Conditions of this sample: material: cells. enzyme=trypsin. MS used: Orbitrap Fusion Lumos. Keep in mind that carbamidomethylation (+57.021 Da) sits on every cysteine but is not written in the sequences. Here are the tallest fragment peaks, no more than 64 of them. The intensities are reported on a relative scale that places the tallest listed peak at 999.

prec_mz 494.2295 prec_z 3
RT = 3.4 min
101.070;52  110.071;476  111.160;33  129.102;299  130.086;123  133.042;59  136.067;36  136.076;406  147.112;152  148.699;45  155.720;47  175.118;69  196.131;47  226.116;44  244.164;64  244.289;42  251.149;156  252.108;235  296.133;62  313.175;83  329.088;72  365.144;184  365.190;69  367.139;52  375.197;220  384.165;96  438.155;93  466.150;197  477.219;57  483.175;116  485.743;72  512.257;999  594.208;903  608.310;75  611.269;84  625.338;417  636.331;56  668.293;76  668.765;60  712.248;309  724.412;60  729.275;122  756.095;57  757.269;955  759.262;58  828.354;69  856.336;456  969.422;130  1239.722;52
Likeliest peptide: (-17.03)-QGCHQYVIHNNK
Probability correct: 99%
Chemical formula: C63H93N21O19S
Error: -0.7 ppm
Intensity explained: 80%
Cleavages seen: 8 of 11
Residues whose order the peaks leave open: Q1-C3
Assigned peaks:
147.112 → y(1) +K
375.197 → y(3) +NN
512.257 → y(4) +H
625.338 → y(5) +I
313.175 → y(5)^2
724.412 → y(6) +V
329.088 → b(3) +(-17.03)-QGC
466.150 → b(4) +H
594.208 → b(5) +Q
757.269 → b(6) +Y
856.336 → b(7) +V
969.422 → b(8) +I
129.102 → y(1)-H2O
130.086 → y(1)-NH3
608.310 → y(5)-NH3
438.155 → a(4)
729.275 → a(6)
251.149 → int(IH)
252.108 → int(HN)
365.190 → int(IHN)
483.175 → int(GCHQ)
101.070 → immonium Q
110.071 → immonium H
133.042 → immonium C(cam)
136.076 → immonium Y